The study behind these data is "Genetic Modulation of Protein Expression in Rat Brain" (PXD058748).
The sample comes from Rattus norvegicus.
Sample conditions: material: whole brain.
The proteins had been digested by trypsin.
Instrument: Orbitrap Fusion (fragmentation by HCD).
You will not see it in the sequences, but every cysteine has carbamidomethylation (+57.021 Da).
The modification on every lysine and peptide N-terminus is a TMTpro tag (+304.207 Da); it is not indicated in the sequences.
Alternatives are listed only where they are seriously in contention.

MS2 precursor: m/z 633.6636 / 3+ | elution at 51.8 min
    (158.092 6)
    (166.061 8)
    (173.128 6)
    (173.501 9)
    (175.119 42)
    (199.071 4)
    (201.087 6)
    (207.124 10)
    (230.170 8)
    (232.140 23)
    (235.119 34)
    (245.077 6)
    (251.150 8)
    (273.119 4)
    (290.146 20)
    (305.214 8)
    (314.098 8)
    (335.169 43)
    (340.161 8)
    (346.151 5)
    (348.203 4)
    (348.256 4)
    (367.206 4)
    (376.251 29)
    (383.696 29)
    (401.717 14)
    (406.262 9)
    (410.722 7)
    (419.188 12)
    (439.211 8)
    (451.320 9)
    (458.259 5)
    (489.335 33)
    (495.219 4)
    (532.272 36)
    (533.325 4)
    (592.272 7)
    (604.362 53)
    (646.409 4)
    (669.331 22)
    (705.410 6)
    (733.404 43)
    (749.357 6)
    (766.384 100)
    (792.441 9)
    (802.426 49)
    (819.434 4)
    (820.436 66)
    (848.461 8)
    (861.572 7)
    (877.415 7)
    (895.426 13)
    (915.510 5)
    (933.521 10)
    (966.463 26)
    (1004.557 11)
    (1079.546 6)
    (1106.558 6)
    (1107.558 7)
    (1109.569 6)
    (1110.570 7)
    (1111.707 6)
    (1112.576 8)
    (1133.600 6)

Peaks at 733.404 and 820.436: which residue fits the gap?
gap=87.032; residue=serine (S); residue mass=87.032

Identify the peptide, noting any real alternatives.
ALDESLAEPHLEDR
Confidence in the match: 0.99
Other contenders: none close

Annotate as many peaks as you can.
- 158.092: y1-NH3
- 175.119: y1
- 201.087: internal AE
- 207.124: internal PH-CO
- 235.119: internal PH
- 245.077: internal DE
- 251.150: internal HL
- 273.119: y2-NH3
- 290.146: y2
- 305.214: tag ion
- 335.169: y5^2
- 348.203: internal PHL
- 348.256: a1
- 376.251: b1
- 383.696: y6^2
- 419.188: y3
- 439.211: y7-H2O^2
- 489.335: b2
- 495.219: internal HLED
- 532.272: y4
- 592.272: internal PHLED
- 604.362: b3
- 669.331: y5
- 705.410: a4
- 733.404: b4
- 749.357: y6-NH3
- 766.384: y6
- 792.441: a5
- 802.426: b5-H2O
- 820.436: b5
- 877.415: y7-H2O
- 895.426: y7
- 915.510: b6-H2O
- 933.521: b6
- 966.463: y8
- 1004.557: b7
- 1079.546: y9
- 1133.600: b8

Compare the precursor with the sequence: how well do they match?
The calculated m/z is 633.6641, so the error is -0.9 ppm.

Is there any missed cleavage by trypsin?
Zero.